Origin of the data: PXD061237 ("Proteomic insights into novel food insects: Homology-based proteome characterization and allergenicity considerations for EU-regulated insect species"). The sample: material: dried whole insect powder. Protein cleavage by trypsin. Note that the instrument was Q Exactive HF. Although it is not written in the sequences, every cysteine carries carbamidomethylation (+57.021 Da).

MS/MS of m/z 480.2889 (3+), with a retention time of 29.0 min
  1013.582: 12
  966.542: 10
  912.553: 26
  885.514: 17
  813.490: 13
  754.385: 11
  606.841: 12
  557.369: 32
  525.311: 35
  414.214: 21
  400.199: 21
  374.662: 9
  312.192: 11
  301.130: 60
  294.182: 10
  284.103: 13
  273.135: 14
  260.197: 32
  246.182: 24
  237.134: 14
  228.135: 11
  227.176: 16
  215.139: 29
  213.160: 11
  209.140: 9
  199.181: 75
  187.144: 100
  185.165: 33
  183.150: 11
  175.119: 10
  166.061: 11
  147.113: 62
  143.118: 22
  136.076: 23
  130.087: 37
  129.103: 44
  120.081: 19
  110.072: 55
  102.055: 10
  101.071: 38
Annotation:
147.11 y1+
246.18 y2+
557.37 y5+
813.49 y7+
912.55 y8+
525.31 y9++
606.84 y10++
227.18 b2+
129.10 y1-H2O+
130.09 y1-NH3+
199.18 a2+
185.17 internal LV-CO
187.14 internal TL-CO
209.14 internal HV-CO
213.16 internal LV
215.14 internal TL
228.14 internal VQ
237.13 internal HV
273.14 internal YH-CO
294.18 internal PTL-H2O
301.13 internal YH
312.19 internal PTL
400.20 internal YHV
414.21 internal LYH
101.07 immonium Q
110.07 immonium H
136.08 immonium Y
Proposed sequence: LLYHVQQPTLVK - 0.99
Mods: none | Formula: C68H111N17O17 | Calculated mass: 1437.8344 Da | Precursor error: +7.3 ppm | Stretches of unproven order: P8-L10